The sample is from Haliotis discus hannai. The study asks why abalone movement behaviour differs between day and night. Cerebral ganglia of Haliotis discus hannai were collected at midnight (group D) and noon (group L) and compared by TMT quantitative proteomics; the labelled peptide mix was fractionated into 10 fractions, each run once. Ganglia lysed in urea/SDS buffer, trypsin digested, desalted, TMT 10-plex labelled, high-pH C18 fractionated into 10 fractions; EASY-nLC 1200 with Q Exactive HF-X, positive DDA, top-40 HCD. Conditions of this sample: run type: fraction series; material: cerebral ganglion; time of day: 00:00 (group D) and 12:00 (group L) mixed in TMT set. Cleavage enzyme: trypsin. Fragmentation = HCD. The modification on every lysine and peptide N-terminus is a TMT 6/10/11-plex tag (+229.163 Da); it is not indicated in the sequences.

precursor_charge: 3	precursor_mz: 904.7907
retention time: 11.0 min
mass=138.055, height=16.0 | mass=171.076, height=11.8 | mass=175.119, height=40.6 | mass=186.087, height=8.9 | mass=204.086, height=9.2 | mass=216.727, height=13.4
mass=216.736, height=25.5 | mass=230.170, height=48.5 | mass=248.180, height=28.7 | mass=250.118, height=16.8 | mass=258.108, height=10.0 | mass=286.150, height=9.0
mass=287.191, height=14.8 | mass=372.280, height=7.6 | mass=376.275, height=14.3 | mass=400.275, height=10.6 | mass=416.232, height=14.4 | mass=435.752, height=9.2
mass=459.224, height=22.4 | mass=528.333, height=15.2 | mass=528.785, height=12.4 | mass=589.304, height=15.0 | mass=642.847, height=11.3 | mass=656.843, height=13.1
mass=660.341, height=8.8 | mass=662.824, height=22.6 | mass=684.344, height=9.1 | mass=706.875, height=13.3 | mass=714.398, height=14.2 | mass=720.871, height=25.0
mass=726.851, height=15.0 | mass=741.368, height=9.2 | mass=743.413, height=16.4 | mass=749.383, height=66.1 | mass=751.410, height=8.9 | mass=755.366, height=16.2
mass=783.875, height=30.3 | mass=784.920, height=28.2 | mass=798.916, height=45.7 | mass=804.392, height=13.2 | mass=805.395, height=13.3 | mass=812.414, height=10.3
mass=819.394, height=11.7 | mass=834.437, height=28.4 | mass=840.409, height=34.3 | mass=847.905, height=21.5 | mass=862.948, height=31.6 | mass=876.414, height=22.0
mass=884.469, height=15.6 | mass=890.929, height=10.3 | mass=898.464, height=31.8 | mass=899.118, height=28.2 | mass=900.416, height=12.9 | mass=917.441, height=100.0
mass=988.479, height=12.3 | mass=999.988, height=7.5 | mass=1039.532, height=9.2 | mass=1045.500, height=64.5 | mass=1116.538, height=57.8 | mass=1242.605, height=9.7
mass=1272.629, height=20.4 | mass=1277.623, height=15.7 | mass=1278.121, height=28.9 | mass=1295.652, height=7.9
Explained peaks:
175.119 y1 +R
589.304 y6
660.341 y7 +A
804.392 y9 +GS
917.441 y10 +P[Oxidation]
459.224 y10(2+)
988.479 y11 +A
1045.500 y12 +G
1116.538 y13 +A
1272.629 y15 +GV
999.988 y22(2+)
287.191 b1 +G
400.275 b2 +L
528.333 b3 +Q
714.398 b5 +GE
435.752 b6(2+) +R
528.785 b8(2+) +GE
656.843 b11(2+) +AGQ
720.871 b12(2+) +Q
749.383 b13(2+) +G
798.916 b14(2+) +V
834.437 b15(2+) +A
862.948 b16(2+) +G
898.464 b17(2+) +A
286.150 y3-NH3
900.416 y10-NH3
1039.532 b8-NH3
1295.652 b11-NH3
372.280 a2
899.118 parent-NH3(3+)
171.076 int. P[Oxidation]G
186.087 int. QG
258.108 int. GEA
230.170 cleaved tag
805.395 y9 M+1
Proposed peptide: GLQGERGEAGQQGVAGAP[Oxidation]GSAGQTGAR (very likely)
Mods: oxidation on P18; Formula: C106[13C]4H183N38[15N]O41; Monoisotopic mass: 2711.3538 Da; Precursor error: -1.3 ppm; Bonds covered: 17 of 26; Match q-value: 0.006; Neutral mass: 2711.350 Da